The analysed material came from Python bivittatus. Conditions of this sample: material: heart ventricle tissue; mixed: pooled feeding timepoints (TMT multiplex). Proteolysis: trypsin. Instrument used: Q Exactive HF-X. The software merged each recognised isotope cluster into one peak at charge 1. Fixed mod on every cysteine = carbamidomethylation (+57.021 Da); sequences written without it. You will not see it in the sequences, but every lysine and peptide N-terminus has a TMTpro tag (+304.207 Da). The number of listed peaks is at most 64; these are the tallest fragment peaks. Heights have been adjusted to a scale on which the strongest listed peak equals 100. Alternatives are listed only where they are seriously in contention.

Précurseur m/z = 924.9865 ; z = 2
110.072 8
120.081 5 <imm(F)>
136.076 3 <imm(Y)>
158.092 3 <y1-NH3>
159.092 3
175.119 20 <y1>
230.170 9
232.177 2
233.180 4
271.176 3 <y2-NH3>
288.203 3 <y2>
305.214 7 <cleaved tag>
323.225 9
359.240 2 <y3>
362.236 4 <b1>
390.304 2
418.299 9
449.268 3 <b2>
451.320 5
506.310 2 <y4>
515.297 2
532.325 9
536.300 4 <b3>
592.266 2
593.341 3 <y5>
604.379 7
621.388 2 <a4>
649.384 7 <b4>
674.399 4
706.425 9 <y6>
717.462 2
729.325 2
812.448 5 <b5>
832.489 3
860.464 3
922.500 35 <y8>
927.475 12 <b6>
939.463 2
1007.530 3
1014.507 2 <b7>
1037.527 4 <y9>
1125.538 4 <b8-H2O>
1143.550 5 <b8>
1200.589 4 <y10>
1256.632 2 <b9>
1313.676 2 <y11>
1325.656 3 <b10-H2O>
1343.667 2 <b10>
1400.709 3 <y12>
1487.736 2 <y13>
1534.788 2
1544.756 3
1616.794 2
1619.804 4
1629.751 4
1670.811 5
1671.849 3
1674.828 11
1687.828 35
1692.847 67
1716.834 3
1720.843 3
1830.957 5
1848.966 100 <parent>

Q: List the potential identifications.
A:
#1 GSSLYDSELSFALR (99%)

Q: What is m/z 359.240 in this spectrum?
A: Assignment for m/z 359.240: y3, i.e. the last 3 residues (ALR), charge 1+.

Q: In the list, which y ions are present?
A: y1, y2, y3, y4, y5, y6, y8, y9, y10, y11, y12 and y13.

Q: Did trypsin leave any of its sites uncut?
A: The peptide contains none.